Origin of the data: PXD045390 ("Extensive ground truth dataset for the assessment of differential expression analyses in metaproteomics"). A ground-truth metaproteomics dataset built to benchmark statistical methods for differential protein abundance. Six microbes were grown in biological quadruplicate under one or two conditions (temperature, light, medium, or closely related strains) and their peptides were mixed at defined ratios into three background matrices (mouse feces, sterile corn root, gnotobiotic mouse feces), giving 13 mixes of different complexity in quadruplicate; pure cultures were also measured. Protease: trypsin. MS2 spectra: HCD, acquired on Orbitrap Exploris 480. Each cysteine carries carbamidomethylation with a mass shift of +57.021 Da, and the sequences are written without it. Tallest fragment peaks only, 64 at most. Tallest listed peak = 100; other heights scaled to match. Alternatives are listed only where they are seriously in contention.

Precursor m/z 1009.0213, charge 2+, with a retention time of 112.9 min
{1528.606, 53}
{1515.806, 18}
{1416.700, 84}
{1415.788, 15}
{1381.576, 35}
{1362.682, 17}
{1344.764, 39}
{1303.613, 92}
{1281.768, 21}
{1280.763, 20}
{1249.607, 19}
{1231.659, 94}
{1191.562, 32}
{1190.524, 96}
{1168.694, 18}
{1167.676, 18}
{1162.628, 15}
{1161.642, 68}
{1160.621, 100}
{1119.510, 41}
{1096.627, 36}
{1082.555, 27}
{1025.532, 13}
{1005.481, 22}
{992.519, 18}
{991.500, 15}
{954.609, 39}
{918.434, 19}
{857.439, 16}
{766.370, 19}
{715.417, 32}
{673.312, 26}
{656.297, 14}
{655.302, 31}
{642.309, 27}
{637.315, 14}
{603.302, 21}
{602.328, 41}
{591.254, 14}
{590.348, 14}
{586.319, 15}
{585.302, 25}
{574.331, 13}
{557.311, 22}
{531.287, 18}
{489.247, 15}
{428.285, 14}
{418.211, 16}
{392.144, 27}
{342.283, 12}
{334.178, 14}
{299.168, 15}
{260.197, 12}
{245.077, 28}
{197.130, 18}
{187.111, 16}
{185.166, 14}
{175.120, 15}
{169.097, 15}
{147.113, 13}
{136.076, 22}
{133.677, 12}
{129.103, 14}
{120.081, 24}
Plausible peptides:
  EGITSNAIAPALIETEM(+15.99)LK - 0.90
Modifications: oxidation on M17
Calculated monoisotopic mass: 2016.0449 Da
Mass error: -8.4 ppm
Matched intensity: 27%
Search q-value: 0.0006
Neutral mass: 2016.028 Da
Residues the ladder does not order: E1-N6, P10-A11, T15-M17
Fragment matches:
{1528.606, 53} "?"
{1515.806, 18} "?"
{1416.700, 84} "?"
{1415.788, 15} "y(13)"
{1381.576, 35} "?"
{1362.682, 17} "?"
{1344.764, 39} "y(12)"
{1303.613, 92} "?"
{1281.768, 21} "?"
{1280.763, 20} "?"
{1249.607, 19} "?"
{1231.659, 94} "y(11)"
{1191.562, 32} "?"
{1190.524, 96} "?"
{1168.694, 18} "?"
{1167.676, 18} "?"
{1162.628, 15} "?"
{1161.642, 68} "?"
{1160.621, 100} "y(10)"
{1119.510, 41} "?"
{1096.627, 36} "y(10)-CH4SO"
{1082.555, 27} "?"
{1025.532, 13} "b(11)"
{1005.481, 22} "?"
{992.519, 18} "y(8)"
{991.500, 15} "?"
{954.609, 39} "?"
{918.434, 19} "?"
{857.439, 16} "b(9)"
{766.370, 19} "y(6)"
{715.417, 32} "?"
{673.312, 26} "b(7)"
{656.297, 14} "b(7)-NH3"
{655.302, 31} "b(7)-H2O"
{642.309, 27} "?"
{637.315, 14} "y(5)"
{603.302, 21} "?"
{602.328, 41} "?"
{591.254, 14} "?"
{590.348, 14} "?"
{586.319, 15} "?"
{585.302, 25} "?"
{574.331, 13} "?"
{557.311, 22} "?"
{531.287, 18} "?"
{489.247, 15} "?"
{428.285, 14} "?"
{418.211, 16} "?"
{392.144, 27} "?"
{342.283, 12} "?"
{334.178, 14} "?"
{299.168, 15} "?"
{260.197, 12} "y(2)"
{245.077, 28} "?"
{197.130, 18} "?"
{187.111, 16} "?"
{185.166, 14} "?"
{175.120, 15} "?"
{169.097, 15} "?"
{147.113, 13} "y(1)"
{136.076, 22} "?"
{133.677, 12} "?"
{129.103, 14} "y(1)-H2O"
{120.081, 24} "?"